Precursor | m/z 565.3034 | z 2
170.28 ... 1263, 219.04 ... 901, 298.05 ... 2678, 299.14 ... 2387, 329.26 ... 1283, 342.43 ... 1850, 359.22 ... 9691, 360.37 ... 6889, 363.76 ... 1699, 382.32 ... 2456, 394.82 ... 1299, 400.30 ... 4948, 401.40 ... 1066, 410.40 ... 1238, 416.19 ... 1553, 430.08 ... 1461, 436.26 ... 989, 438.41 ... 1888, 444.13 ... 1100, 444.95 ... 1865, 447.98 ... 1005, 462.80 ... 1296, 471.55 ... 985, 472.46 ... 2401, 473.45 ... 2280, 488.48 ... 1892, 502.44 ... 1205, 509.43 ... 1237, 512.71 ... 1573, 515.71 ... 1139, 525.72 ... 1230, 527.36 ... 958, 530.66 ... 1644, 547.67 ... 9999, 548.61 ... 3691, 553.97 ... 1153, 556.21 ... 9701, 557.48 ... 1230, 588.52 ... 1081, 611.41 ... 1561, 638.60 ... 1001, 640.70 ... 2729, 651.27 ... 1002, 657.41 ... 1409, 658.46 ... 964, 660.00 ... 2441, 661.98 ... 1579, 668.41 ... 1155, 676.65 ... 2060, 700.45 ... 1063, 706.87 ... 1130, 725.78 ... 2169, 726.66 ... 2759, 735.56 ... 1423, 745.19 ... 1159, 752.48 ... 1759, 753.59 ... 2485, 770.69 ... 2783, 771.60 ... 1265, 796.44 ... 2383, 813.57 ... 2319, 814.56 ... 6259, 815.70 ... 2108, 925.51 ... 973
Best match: GEAGTGTPVKGR
Conf.: moderate
Precursor neutral mass: 1128.592 Da
Peaks accounted for: 770.69 -> b(9)+, 472.46 -> y(10)++, 342.43 -> y(3)-H2O+, 752.48 -> b(9)-H2O+, 416.19 -> b(5)+, 657.41 -> y(6)+, 771.60 -> b(9)+ isotope

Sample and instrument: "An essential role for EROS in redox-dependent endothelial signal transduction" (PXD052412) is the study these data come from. The biological source of the sample is Homo sapiens. Sample conditions: strain: HUVEC; material: cells. The proteins had been digested by trypsin. Instrument used: LTQ Orbitrap Elite. Fragmentation used: CID. MS2 resolution: low (0.5 m/z tolerance).